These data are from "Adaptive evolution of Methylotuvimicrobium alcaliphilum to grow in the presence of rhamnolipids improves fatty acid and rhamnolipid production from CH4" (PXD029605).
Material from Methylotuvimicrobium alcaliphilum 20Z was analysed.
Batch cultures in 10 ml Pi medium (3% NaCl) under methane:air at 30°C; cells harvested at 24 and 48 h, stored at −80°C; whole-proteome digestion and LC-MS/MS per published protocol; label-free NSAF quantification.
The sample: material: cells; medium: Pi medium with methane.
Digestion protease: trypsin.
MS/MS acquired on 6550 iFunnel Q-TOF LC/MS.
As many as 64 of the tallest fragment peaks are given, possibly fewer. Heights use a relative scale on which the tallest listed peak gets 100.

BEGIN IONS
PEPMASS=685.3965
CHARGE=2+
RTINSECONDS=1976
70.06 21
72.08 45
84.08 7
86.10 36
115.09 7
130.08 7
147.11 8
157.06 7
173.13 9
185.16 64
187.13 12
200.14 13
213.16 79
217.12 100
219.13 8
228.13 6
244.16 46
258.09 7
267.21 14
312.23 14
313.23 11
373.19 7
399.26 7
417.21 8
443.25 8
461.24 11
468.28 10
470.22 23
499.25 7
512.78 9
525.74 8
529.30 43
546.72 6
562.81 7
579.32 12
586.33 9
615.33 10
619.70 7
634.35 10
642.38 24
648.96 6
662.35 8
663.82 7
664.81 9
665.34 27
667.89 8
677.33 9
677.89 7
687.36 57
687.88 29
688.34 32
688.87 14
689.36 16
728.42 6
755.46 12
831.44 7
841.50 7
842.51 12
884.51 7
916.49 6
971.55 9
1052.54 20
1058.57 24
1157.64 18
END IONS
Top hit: LVVSSEIIPSTPK
Posterior probability: 99%
Modifications: none
Molecular formula: C62H108N14O20
Theoretical neutral mass: 1368.7864 Da
Precursor mass error: -5.8 ppm
Explained intensity: 43%
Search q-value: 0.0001
From protein: Large ribosomal subunit protein uL4 (rplD, G4STL7)
Protein's organism: Methylotuvimicrobium alcaliphilum
Precursor neutral mass: 1368.778 Da
Residues the ladder does not order: L1-V2, P9-P12
Fragment annotation: 147.11: y1, 529.30: y5, 642.38: y6, 755.46: y7, 884.51: y8, 971.55: y9, 1058.57: y10, 1157.64: y11, 579.32: y11^2+, 213.16: b2, 312.23: b3, 399.26: b4, 615.33: b6, 728.42: b7, 841.50: b8, 130.08: y1-NH3, 468.28: b5-H2O, 185.16: a2, 443.25: int. SEII, 70.06: P immonium, 72.08: V immonium, 84.08: K-NH3 immonium, 86.10: L/I immonium